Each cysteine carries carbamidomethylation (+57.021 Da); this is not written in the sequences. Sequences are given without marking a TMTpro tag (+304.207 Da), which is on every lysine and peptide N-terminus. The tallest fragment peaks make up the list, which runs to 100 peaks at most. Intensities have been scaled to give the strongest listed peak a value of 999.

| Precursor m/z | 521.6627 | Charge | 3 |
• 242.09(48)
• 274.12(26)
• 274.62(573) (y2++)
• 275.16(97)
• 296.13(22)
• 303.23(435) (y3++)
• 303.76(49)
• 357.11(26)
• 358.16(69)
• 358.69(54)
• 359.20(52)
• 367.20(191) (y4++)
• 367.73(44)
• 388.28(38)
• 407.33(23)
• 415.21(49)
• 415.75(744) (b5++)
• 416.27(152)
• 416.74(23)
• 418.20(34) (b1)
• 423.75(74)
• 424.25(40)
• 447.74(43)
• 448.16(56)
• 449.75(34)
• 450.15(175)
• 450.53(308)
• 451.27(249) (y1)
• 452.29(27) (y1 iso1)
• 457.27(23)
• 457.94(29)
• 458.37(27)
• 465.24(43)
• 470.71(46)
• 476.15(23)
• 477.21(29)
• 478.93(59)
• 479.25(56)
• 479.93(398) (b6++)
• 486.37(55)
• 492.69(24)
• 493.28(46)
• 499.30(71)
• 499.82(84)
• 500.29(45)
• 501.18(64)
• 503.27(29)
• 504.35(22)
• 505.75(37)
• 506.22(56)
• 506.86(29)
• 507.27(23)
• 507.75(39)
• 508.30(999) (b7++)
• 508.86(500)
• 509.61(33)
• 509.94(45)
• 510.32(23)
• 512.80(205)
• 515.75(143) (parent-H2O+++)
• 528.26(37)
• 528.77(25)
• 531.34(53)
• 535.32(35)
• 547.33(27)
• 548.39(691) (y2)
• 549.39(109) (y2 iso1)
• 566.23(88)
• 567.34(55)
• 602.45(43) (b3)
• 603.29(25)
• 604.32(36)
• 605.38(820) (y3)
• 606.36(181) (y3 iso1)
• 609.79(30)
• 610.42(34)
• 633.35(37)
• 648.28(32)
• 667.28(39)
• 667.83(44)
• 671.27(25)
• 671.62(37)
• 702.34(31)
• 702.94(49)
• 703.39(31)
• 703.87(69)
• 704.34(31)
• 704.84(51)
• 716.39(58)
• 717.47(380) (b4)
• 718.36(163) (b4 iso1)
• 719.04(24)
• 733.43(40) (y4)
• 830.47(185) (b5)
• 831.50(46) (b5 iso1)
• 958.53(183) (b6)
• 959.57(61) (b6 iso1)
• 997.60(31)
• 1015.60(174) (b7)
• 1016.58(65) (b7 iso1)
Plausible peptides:
1. ILADLQGPK (prob. 0.99)
Modified residues: only the fixed ones
Elemental formula: C59[13C]14H125N13[15N]4O19
Theoretical neutral mass: 1561.9689 Da
Share of listed intensity explained: 62%
Bond coverage: 7 of 8
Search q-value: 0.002
Order not shown by the fragments: L2-A3

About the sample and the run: Derived from Streptomyces formicae. Sample details: material: whole-cell biomass; medium: SFM agar; time: 5 days growth. The protease here was trypsin. The peptide ions were fragmented by CID; the mass spectrometer was Orbitrap Eclipse. Expect fragment mass errors of up to 0.5 m/z.